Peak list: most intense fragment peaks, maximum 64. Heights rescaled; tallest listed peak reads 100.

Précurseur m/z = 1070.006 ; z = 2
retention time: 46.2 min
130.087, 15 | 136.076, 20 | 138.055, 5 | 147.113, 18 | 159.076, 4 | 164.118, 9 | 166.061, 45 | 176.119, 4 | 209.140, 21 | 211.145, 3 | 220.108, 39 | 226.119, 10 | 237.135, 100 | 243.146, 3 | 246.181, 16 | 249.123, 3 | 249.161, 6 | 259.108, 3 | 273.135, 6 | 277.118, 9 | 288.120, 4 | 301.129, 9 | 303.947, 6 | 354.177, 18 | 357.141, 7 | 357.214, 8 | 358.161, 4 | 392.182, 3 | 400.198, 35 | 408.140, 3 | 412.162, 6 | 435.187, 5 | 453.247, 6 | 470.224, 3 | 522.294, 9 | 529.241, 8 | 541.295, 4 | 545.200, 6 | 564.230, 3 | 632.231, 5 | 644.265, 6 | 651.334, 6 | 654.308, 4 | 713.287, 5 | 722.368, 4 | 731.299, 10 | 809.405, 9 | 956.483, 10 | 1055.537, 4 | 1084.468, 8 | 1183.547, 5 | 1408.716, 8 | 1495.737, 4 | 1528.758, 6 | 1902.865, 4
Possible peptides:
1. VHYEDSPQQVFSAEFEVK (secure, 99%)
Calculated monoisotopic mass: 2137.9956 Da; From protein: Complement C3 (C3, A0A9L0RG95); Protein's organism: Equus caballus
Assignments:
- 147.113: y1
- 246.181: y2
- 522.294: y4
- 651.334: y5
- 722.368: y6
- 809.405: y7
- 956.483: y8
- 1055.537: y9
- 1408.716: y12
- 1495.737: y13
- 1902.865: y16
- 237.135: b2
- 400.198: b3
- 529.241: b4
- 644.265: b5
- 731.299: b6
- 1084.468: b9
- 1183.547: b10
- 130.087: y1-NH3
- 357.214: y3-H2O
- 713.287: b6-H2O
- 209.140: a2
- 159.076: int SA
- 226.119: int PQ
- 249.123: int EF-CO
- 259.108: int EF-H2O
- 273.135: int HY-CO
- 277.118: int EF
- 288.120: int SAE
- 301.129: int HY
- 354.177: int PQQ
- 408.140: int YED
- 435.187: int FSAE
- 453.247: int PQQV
- 545.200: int HYED
- 136.076: Y immonium

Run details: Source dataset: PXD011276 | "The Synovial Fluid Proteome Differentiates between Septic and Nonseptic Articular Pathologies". The biological material was derived from Equus caballus. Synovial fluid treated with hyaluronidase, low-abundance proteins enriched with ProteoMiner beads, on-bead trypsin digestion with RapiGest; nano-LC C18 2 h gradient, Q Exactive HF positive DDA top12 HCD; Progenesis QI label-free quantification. The sample: material: synovial fluid; health: osteochondrosis; extract: ProteoMiner low-abundance protein enrichment, on-bead tryptic digest. Digestion: trypsin.